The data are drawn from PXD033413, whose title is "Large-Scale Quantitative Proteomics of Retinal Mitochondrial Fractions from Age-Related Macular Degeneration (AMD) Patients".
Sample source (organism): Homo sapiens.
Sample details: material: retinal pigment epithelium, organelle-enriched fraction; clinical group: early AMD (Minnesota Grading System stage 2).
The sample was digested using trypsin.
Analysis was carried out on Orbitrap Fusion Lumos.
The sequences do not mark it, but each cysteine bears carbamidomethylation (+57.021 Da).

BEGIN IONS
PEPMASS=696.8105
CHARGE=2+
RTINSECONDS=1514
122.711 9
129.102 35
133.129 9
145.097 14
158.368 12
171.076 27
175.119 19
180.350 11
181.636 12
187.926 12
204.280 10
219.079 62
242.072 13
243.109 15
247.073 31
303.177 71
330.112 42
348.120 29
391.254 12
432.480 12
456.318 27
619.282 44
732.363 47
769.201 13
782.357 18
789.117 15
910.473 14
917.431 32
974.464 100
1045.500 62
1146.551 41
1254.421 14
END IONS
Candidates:
#1 DMTAGGQINSDQR	99%
Modified residues: none
Formula: C53H89N19O23S
Calculated mass: 1391.6099 Da
Mass error: -2.5 ppm
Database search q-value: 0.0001
Protein match: Ras GTPase-activating-like protein IQGAP2 (IQGAP2, Q13576)
Species: Homo sapiens
Order not fixed by the main ion series: D1-M2, G6-Q7, N9-D11
Peak annotations: y9 (974.464), y2 (303.177), y10 (1045.500), a2 (219.079), y6 (732.363), y5 (619.282), b3-H2O (330.112), y11 (1146.551), y8 (917.431), b2 (247.073), b3 (348.120), y1 (175.119), int GGQ (243.109)